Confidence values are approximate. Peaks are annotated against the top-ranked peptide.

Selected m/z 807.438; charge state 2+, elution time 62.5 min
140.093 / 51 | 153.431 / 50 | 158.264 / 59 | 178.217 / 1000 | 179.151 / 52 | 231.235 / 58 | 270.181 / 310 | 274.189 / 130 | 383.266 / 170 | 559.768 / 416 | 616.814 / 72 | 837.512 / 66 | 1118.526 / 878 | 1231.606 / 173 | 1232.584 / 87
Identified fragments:
- 274.189: y2 +VR
- 1118.526: y8
- 559.768: y8^2
- 1231.606: y9 +L
- 270.181: b3 +GLV
- 383.266: b4 +L
Rank 1: GLVLLPK[+114.0429]TEC[+57.0215]DVR - 0.90
PTMs: a diglycine remnant of ubiquitin on K7 and carbamidomethylation on C10 | Elemental formula: C69H120N20O22S | Calculated monoisotopic mass: 1612.8607 Da | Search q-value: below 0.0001 | From protein: Coronin-7 (CORO7, P57737) | Organism: Homo sapiens | Order not shown by the fragments: G1-V3, P6-D11, V12-R13

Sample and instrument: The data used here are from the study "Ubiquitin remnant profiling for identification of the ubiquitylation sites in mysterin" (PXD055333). Organism(s): Homo sapiens. The study maps ubiquitylation sites in the ubiquitin ligase mysterin by ubiquitin remnant (K-ε-GG) profiling. HEK293T cells transiently expressed FLAG-tagged wild-type mysterin or its RING finger, RZ finger, ATPase, or combined mutants, or an empty mock control, each in duplicate. Sample details: strain: HEK293T; material: cells; genotype: mysterin RING finger mutant (H4014N) overexpression; extract: K-ε-GG ubiquitin remnant peptide enrichment. Proteolytic enzyme: trypsin. Fragmentation by HCD; spectra measured on Orbitrap Fusion Lumos.